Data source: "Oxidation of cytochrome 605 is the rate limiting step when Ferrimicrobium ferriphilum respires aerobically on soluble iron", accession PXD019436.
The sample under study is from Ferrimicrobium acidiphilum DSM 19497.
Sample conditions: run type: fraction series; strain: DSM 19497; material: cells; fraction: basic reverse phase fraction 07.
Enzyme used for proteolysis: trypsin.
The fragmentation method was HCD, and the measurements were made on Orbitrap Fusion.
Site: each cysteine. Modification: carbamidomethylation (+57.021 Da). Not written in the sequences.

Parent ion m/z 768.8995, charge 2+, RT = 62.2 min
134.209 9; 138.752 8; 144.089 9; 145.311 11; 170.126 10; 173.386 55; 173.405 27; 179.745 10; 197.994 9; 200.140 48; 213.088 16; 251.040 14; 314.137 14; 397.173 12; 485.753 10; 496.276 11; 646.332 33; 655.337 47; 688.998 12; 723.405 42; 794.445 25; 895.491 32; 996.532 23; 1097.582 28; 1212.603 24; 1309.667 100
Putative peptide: no confident match